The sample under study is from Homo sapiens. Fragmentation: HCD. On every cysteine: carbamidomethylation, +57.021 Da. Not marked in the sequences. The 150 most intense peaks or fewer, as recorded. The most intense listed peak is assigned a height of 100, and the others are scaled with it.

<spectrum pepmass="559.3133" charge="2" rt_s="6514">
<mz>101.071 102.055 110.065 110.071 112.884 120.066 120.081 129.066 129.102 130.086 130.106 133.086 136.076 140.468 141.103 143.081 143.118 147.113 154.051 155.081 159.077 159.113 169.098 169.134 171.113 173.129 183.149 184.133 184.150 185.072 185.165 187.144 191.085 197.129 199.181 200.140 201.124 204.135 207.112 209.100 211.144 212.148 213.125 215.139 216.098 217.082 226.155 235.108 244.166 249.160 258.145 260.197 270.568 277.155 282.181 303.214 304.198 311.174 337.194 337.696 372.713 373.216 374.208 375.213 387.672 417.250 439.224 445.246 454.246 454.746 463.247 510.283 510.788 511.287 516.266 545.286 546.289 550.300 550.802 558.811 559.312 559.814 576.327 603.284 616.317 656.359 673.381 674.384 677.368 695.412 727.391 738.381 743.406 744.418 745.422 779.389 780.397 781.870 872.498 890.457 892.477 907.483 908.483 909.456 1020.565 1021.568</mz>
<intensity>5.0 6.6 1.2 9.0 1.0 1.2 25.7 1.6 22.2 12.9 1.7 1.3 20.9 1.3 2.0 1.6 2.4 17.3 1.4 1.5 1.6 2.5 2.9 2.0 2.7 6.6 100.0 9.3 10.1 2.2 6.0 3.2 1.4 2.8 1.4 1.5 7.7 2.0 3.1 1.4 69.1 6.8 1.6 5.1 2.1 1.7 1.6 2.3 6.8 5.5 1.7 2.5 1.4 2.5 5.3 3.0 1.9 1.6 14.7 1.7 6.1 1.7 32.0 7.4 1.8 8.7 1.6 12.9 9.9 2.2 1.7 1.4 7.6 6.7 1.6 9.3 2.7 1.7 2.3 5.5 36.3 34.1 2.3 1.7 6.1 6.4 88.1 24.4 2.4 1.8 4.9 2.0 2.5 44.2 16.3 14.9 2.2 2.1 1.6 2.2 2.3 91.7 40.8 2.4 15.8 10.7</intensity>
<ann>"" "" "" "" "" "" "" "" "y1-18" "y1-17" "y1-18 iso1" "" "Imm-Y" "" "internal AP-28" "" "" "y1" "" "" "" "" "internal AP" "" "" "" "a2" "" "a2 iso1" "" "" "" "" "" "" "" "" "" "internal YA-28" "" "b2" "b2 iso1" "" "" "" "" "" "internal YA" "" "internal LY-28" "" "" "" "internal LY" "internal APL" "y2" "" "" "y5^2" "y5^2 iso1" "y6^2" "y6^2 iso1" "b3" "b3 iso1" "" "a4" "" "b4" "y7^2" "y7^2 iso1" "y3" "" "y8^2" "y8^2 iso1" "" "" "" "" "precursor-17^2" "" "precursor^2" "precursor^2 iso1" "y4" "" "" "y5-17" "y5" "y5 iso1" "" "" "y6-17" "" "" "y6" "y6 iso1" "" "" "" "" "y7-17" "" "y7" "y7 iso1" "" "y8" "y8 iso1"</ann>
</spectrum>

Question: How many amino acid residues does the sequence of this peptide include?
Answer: It has 9 residues.

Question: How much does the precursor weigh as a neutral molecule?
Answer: From (m/z − 1.00728) × 2 we get 1116.612 Da.

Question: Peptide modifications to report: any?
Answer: No modification to report.

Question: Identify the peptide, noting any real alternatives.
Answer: PLYAPLCRK
Reliability: 99%